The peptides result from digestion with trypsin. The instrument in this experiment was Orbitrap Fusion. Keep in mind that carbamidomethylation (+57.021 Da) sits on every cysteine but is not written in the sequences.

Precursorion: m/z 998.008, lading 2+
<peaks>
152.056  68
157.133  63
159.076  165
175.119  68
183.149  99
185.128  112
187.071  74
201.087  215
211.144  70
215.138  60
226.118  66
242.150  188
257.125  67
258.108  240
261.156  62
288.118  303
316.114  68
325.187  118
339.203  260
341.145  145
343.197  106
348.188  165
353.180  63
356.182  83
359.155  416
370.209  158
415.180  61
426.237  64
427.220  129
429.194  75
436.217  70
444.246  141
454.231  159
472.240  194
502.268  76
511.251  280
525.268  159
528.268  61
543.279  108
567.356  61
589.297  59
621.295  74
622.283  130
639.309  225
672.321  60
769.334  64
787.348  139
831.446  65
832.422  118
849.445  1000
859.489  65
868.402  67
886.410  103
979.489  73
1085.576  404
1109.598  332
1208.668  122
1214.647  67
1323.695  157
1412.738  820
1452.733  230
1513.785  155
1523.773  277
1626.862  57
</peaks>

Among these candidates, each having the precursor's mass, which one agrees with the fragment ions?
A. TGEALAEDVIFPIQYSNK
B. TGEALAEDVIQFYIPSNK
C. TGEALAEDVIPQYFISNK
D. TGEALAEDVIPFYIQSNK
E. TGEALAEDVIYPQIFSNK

Option A: TGEALAEDVIFPIQYSNK.

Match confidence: confident
Fragment annotation: 157.13 is int AL-CO, 159.08 is b2, 183.15 is int PI-CO, 185.13 is int AL, 187.07 is int GE, 201.09 is int EA, 211.14 is int PI, 242.15 is int IQ, 258.11 is int GEA, 261.16 is y2, 288.12 is b3, 316.11 is int AED, 339.20 is int PIQ, 341.15 is b4-H2O, 348.19 is y3, 359.16 is b4, 415.18 is int AEDV, 444.25 is a5, 454.23 is b5-H2O, 472.24 is b5, 502.27 is int PIQY, 511.25 is y4, 525.27 is b6-H2O, 543.28 is b6, 589.30 is int PIQYS, 621.30 is y5-H2O, 622.28 is y5-NH3, 639.31 is y5, 672.32 is b7, 769.33 is b8-H2O, 787.35 is b8, 832.42 is y7-NH3, 849.45 is y7, 868.40 is b9-H2O, 886.41 is b9, 979.49 is y8-NH3, 1109.60 is y9, 1208.67 is y10, 1323.70 is y11, 1452.73 is y12, 1523.77 is y13